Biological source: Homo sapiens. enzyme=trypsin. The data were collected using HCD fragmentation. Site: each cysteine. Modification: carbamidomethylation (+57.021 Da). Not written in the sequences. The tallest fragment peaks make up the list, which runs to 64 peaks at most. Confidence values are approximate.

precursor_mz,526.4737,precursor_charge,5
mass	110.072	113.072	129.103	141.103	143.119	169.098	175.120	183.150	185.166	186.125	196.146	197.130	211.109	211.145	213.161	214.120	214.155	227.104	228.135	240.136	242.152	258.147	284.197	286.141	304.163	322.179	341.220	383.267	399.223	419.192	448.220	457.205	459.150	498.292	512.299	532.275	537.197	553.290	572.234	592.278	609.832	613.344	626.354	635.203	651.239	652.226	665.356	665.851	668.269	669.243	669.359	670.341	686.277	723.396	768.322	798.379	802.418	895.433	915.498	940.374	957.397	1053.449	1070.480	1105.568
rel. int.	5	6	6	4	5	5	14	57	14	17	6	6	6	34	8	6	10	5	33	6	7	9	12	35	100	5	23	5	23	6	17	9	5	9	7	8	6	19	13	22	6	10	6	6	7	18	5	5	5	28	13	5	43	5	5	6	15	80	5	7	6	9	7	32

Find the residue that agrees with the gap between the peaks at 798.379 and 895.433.
The gap comes to 97.054. The residue that fits is proline (P), residue mass 97.053.

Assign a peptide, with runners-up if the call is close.
LNNDDNVDGLLVQLPLPEHIDER
Confidence in the match: high
Other possibilities: -

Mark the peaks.
imm(H) at 110.072, y1 at 175.120, internal-LP-CO at 183.150, internal-LV-CO at 185.166, internal-NV-CO at 186.125, b2-NH3 at 211.109, internal-LP at 211.145, internal-LV at 213.161, internal-NV at 214.120, internal-QL-CO at 214.155, internal-PE at 227.104, b2 at 228.135, internal-QL at 242.152, internal-GLL at 284.197, internal-DGL at 286.141, y2 at 304.163, internal-LVQ at 341.220, internal-GLLV at 383.267, internal-DGLL at 399.223, y3 at 419.192, y7^2+ at 448.220, b4 at 457.205, internal-NNDD at 459.150, y4 at 532.275, y9^2+ at 553.290, b5 at 572.234, internal-PEHID at 592.278, y10^2+ at 609.832, b6-H2O at 668.269, b6 at 686.277, y12^2+ at 723.396, b7-NH3 at 768.322, y6 at 798.379, y7 at 895.433, b9-NH3 at 940.374, b9 at 957.397, b10-NH3 at 1053.449, b10 at 1070.480, y9 at 1105.568

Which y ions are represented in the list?
y1, y2, y3, y4, y6, y7, y9, y10 and y12.